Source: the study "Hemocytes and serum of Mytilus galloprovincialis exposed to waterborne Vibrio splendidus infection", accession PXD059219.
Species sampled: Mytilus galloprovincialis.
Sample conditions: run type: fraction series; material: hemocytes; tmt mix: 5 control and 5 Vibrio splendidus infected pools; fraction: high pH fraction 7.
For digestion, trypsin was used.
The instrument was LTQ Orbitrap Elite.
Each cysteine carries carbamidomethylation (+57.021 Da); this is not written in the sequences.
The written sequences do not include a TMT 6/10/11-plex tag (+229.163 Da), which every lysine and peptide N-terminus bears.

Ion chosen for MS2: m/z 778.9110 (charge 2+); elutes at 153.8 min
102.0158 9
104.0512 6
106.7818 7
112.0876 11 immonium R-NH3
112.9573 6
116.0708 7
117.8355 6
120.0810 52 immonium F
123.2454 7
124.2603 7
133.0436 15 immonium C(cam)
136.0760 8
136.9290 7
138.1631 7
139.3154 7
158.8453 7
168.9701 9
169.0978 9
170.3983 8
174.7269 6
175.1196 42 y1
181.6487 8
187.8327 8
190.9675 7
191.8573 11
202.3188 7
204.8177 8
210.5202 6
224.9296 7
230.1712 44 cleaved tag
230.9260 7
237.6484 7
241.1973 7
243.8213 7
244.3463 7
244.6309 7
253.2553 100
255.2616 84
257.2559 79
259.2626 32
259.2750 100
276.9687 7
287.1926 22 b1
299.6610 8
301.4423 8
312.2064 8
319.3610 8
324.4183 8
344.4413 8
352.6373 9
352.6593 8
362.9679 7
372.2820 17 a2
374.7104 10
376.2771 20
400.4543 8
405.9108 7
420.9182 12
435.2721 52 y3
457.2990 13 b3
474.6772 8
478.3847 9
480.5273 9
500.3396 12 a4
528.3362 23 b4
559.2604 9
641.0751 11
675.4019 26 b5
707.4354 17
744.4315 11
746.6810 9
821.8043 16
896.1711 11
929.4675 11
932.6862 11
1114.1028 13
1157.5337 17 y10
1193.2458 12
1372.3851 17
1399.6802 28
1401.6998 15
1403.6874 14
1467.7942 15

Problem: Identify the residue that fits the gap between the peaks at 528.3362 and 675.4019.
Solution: Observed difference: 147.0657. Matching residue: phenylalanine (F). Residue mass: 147.0684.

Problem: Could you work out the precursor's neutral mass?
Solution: 1555.807 Da, the result of (m/z minus 1.00728) times 2.

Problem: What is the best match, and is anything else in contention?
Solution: GLGAFCATDFLR
Probability: 0.99
Lower-ranked matches: none close

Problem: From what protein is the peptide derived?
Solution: Switch-associated protein 70 (MGAL_10B033165, A0A8B6E4K1), residues 315 to 326 (not unique: other genes encoding it, 1).

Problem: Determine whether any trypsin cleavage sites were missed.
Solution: Missed sites: 0.

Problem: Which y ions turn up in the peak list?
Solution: y1, y3 and y10.

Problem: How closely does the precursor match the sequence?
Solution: The theoretical m/z is 778.9083, which gives an error of +3.5 ppm.